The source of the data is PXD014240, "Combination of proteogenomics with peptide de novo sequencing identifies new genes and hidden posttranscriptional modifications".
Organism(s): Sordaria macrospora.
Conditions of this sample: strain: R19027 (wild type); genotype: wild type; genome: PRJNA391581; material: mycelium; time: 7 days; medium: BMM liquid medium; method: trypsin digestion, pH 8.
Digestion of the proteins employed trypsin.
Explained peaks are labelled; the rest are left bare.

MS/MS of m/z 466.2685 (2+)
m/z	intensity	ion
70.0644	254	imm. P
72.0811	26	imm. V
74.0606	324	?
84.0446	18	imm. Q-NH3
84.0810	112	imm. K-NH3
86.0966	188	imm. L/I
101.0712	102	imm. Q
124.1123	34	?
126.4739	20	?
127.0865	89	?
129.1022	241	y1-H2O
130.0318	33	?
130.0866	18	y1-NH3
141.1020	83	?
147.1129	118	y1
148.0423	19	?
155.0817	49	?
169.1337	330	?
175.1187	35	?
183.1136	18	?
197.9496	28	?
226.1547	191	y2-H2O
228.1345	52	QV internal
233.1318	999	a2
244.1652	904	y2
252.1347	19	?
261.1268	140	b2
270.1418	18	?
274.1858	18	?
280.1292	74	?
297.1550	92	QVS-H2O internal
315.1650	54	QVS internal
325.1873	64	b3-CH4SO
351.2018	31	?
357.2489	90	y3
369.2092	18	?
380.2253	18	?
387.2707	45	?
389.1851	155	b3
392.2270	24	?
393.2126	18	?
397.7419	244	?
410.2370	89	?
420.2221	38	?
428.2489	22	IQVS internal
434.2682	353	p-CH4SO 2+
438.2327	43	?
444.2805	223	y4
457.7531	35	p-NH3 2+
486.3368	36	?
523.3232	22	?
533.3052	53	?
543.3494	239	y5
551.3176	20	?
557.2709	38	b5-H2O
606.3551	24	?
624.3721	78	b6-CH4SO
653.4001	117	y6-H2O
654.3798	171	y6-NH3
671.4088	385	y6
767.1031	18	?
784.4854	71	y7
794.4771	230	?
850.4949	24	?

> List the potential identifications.
M(ox)IQVSLPK
Match probability: 99%
Also possible: none found

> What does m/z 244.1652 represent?
What appears at m/z 244.1652 is y2, namely the last 2 residues (PK), charge 1+.

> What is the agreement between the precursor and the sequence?
The calculated m/z is 466.2677, so the error is +1.7 ppm.

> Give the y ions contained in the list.
y1, y2, y3, y4, y5, y6 and y7.